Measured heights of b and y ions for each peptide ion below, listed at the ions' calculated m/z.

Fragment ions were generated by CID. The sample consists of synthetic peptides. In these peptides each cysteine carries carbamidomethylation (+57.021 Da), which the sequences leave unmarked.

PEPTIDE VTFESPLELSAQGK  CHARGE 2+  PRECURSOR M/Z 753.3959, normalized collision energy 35
-----
332.193	3 y3
348.192	1 b3
403.230	7 y4
471.766	2 y9^2
477.234	12 b4
490.262	25 y5
515.282	5 y10^2
564.266	11 b5
579.804	1 y11^2
603.346	17 y6
653.338	55 y12^2
661.319	1 b6
703.862	11 y13^2
732.389	10 y7
774.403	3 b7
845.473	3 y8
903.446	8 b8
942.525	100 y9
1016.530	13 b9
1029.557	67 y10
1103.562	5 b10
1158.600	18 y11
1174.599	3 b11
1302.658	8 b12
1305.668	14 y12
1359.679	1 b13
1406.716	1 y13
-----

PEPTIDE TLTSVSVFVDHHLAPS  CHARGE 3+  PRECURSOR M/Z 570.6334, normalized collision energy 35
-----
203.103	11 y2
215.139	9 b2
274.140	1 y3
316.187	1 b3
331.174	1 y6^2
387.224	1 y4
388.688	1 y7^2
403.219	1 b4
438.222	1 y8^2
502.287	1 b5
511.756	1 y9^2
524.283	1 y5
561.291	2 y10^2
589.319	1 b6
604.807	4 y11^2
654.341	4 y12^2
661.342	1 y6
662.338	1 b12^2
697.857	8 y13^2
718.880	3 b13^2
748.381	100 y14^2
754.399	21 b14^2
776.369	1 y7
802.925	3 b15^2
804.923	1 y15^2
835.456	1 b8
875.437	1 y8
934.524	1 b9
1022.505	1 y9
1049.551	1 b10
1121.574	1 y10
1208.606	1 y11
1394.706	1 y13
-----

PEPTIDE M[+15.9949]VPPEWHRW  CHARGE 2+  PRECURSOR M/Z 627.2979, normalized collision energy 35
-----
205.097	1 y1
247.111	3 b2
344.164	1 b3
361.198	1 y2
407.193	1 y5^2
441.217	1 b4
447.202	1 b7^2
455.720	2 y6^2
498.257	3 y3
504.246	100 y7^2
525.253	10 b8^2
553.780	2 y8^2
570.259	2 b5
684.336	2 y4
756.339	2 b6
813.379	1 y5
893.397	1 b7
910.432	2 y6
1007.485	18 y7
1049.499	1 b8
1106.553	1 y8
-----

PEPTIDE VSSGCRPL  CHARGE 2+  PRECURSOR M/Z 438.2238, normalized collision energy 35
-----
132.102	1 y1
187.108	30 b2
229.155	11 y2
273.147	4 y4^2
274.140	1 b3
301.658	1 y5^2
324.150	1 b6^2
331.161	4 b4
345.174	40 y6^2
372.677	4 b7^2
385.256	15 y3
388.690	37 y7^2
491.192	3 b5
545.286	19 y4
602.308	33 y5
647.293	13 b6
689.340	100 y6
744.346	1 b7
776.372	25 y7
-----

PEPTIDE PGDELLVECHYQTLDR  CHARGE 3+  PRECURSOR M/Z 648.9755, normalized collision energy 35
-----
202.119	1 y3^2
252.642	1 y4^2
270.108	25 b3
290.146	3 y2
398.203	1 y6^2
399.151	21 b4
403.230	4 y3
466.733	15 y7^2
504.278	14 y4
512.235	16 b5
546.748	47 y8^2
575.763	13 b10^2
611.269	34 y9^2
625.319	17 b6
632.336	24 y5
657.295	1 b11^2
660.804	48 y10^2
717.346	96 y11^2
721.324	4 b12^2
724.388	15 b7
771.848	3 b13^2
773.888	63 y12^2
795.400	37 y6
828.390	1 b14^2
838.409	26 y13^2
853.430	13 b8
885.904	23 b15^2
895.923	58 y14^2
924.433	100 y15^2
932.458	14 y7
1013.461	6 b9
1092.489	10 y8
1150.520	3 b10
1221.532	9 y9
1313.583	1 b11
1320.600	3 y10
1433.684	1 y11
1441.642	1 b12
1655.773	1 b14
1675.811	1 y13
-----

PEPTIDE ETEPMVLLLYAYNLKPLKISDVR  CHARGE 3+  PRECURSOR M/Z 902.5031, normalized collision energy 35
-----
274.187	21 y2
295.169	1 y5^2
359.216	1 y6^2
360.140	1 b3
389.214	1 y3
457.193	2 b4
464.285	3 y8^2
476.246	2 y4
528.332	3 y9^2
588.233	2 b5
589.330	2 y5
687.302	4 b6
717.425	3 y6
723.427	6 y12^2
758.946	13 y13^2
800.386	5 b7
830.509	5 y7
840.478	40 y14^2
897.020	1 y15^2
913.470	2 b8
927.562	9 y8
938.500	1 b16^2
953.562	42 y16^2
1010.104	85 y17^2
1026.554	2 b9
1055.657	3 y9
1059.638	23 y18^2
1115.631	1 b19^2
1125.158	11 y19^2
1168.741	1 y10
1173.685	100 y20^2
1189.617	2 b10
1216.661	55 b21^2
1238.206	10 y21^2
1260.654	2 b11
1266.195	2 b22^2
1282.784	1 y11
1288.730	1 y22^2
1423.718	1 b12
1445.848	1 y12
1516.885	1 y13
1650.845	1 b14
1679.948	1 y14
1778.940	1 b15
-----

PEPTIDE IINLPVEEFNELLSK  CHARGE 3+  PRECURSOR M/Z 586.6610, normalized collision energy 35
-----
227.175	8 b2
234.145	1 y2
295.181	1 y5^2
341.218	5 b3
347.229	2 y3
352.203	1 y6^2
425.737	3 y7^2
454.302	11 b4
460.313	4 y4
490.258	4 y8^2
551.355	7 b5
554.780	7 y9^2
589.356	1 y5
604.314	2 y10^2
650.424	8 b6
652.840	32 y11^2
703.398	10 y6
709.382	7 y12^2
766.404	100 y13^2
779.466	5 b7
822.946	10 y14^2
850.467	7 y7
908.509	8 b8
979.509	4 y8
1055.577	1 b9
1108.552	3 y9
1169.620	1 b10
1207.620	1 y10
1298.663	1 b11
1304.673	2 y11
1411.747	1 b12
-----

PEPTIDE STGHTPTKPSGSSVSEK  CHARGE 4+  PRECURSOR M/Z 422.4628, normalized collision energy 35
-----
147.113	2 y1
182.097	1 y3^2
189.087	20 b2
192.087	1 b4^2
231.632	4 y4^2
242.611	5 b5^2
270.808	1 b8^3
275.148	7 y5^2
276.155	1 y2
291.138	1 b6^2
303.159	1 b9^3
318.664	2 y6^2
332.170	1 b10^3
341.661	1 b7^2
347.174	2 y7^2
351.177	1 b11^3
363.187	42 y3
369.528	1 y11^3
380.188	2 b12^3
383.167	4 b4
409.198	100 b13^3
439.217	5 y9^2
442.221	1 b14^3
462.256	13 y4
471.232	1 b15^3
481.248	3 y14^3
484.215	3 b5
497.751	1 b10^2
503.264	1 y10^2
514.246	1 b16^3
526.262	4 b11^2
549.288	8 y5
553.788	2 y11^2
569.778	11 b12^2
581.268	1 b6
602.314	47 y12^2
613.294	25 b13^2
636.320	1 y6
652.838	7 y13^2
662.828	3 b14^2
682.315	1 b7
693.341	1 y7
706.344	1 b15^2
780.373	1 y8
810.410	1 b8
877.426	1 y9
907.463	1 b9
1005.521	1 y10
1051.517	1 b11
-----

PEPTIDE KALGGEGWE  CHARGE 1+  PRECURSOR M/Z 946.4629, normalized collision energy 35
-----
313.223	1 b3
334.140	2 y2
370.245	4 b4
391.161	2 y3
427.266	4 b5
520.204	2 y4
556.309	32 b6
577.225	2 y5
613.330	15 b7
634.247	11 y6
747.331	23 y7
799.410	100 b8
818.368	17 y8
-----

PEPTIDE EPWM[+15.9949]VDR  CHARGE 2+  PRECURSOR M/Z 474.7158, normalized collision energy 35
-----
175.119	15 y1
227.103	1 b2
268.628	1 y4^2
290.146	80 y2
361.668	100 y5^2
389.214	59 y3
410.195	2 y6^2
413.182	1 b3
536.250	23 y4
560.217	1 b4
659.286	1 b5
722.329	15 y5
774.313	4 b6
819.382	1 y6
-----